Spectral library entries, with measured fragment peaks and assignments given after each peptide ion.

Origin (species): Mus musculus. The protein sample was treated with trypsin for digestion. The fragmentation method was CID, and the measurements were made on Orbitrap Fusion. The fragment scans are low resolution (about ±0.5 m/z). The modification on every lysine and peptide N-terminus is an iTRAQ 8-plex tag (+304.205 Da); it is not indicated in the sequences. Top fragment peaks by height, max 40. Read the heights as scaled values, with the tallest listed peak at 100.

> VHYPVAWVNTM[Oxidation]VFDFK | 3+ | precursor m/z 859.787
451.3 65 y1
579.4 67 b7^2
579.9 36
598.5 100 y2
628.9 44 b8^2
629.4 39
685.9 40 b9^2
713.5 71 y3
777.5 47
777.9 40
787.3 43
787.7 82
788.2 39
801.0 47
801.5 39 b4
810.0 96 b11^2
810.5 80
811.0 38
831.1 39
833.0 37
838.5 36
839.0 38
839.5 42 y11^2
841.5 52
842.4 37
846.0 36
848.3 87
933.0 37 b13^2
933.5 48
934.0 42
959.6 70 y5
960.6 53 y5 isotope
971.6 39 b6
990.6 57 b14^2
991.0 59
1064.1 51 b15^2
1064.6 47
1065.1 47
1180.6 58
1256.8 63 b8
Estimated probability: 99%

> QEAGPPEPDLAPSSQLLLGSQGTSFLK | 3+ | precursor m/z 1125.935
451.4 31 y1
564.5 22 y2
633.4 17 b3
690.4 26 b4
711.6 23 y3
798.6 20 y4
930.7 23
956.7 54 y6
957.6 22 y6 isotope
961.5 45 b16^2
962.0 31
962.6 23
981.8 20
982.2 18
984.1 18 y16^2
984.6 15
1013.6 54 b7
1014.6 20 b7 isotope
1018.1 21 b17^2
1018.6 20
1084.7 16 y7
1171.8 21 y8
1210.7 16 b21^2 or y9-18
1228.8 56 y9
1229.7 27 y9 isotope
1239.7 17
1338.7 16 b10
1409.8 100 b11
1410.8 72 b11 isotope
1411.8 22
1463.3 16 b26^2 or y26-18^2
1463.8 21
1464.4 20
1536.4 19
1536.8 22
1537.4 28
1537.9 17
1579.4 22
1579.8 18
1580.4 21
Estimated probability: 99%